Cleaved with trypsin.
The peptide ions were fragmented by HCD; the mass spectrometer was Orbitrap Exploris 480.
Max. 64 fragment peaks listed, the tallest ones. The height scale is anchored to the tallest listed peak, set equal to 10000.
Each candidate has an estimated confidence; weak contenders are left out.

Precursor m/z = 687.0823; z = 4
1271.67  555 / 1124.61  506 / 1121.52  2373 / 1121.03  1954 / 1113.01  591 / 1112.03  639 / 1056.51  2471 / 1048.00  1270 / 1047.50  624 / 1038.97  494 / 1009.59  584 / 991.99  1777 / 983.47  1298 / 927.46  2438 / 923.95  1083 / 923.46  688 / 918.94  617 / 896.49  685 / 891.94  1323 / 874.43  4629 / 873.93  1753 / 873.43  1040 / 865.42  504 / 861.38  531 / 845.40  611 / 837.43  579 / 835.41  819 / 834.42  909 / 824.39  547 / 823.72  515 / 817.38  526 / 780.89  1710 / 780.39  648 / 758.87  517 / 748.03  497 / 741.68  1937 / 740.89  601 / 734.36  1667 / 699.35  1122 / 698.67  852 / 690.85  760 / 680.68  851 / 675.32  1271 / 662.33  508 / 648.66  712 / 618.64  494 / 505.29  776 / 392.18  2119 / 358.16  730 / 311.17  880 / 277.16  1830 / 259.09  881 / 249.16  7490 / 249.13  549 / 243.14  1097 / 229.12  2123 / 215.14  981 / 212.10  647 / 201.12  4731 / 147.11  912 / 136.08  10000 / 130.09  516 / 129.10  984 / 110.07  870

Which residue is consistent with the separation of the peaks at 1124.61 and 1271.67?
A residue mass of 147.07, that of phenylalanine (F), matches the observed gap of 147.06.

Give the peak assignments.
110.07 immonium H, 129.10 y1-H2O, 130.09 y1-NH3, 136.08 immonium Y, 147.11 y1, 201.12 int(SI), 215.14 int(LE-CO), 229.12 int(LD), 243.14 int(LE), 249.16 a2, 259.09 int(EE), 277.16 b2, 358.16 int(DLE), 392.18 b3, 505.29 y9(2+), 618.64 y17(3+), 823.72 y22(3+), 834.42 y15(2+), 891.94 y16(2+), 896.49 y8, 918.94 y17-NH3(2+), 927.46 y17(2+), 983.47 y18-NH3(2+), 991.99 y18(2+), 1009.59 y9, 1047.50 y19-H2O(2+), 1048.00 y19-NH3(2+), 1056.51 y19(2+), 1112.03 y20-H2O(2+), 1121.03 y20(2+), 1124.61 y10, 1271.67 y11

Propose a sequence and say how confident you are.
YLDLEEEADSTHAFDLGQNHSIIK - 99%

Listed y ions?
y1, y8, y9, y10, y11, y15, y16, y17, y18, y19, y20 and y22.

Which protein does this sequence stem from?
BAG family molecular chaperone regulator 5 (Bag5, Q8CI32), residues 255 to 278.

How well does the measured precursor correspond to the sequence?
+2.6 ppm, based on a calculated m/z of 687.0805.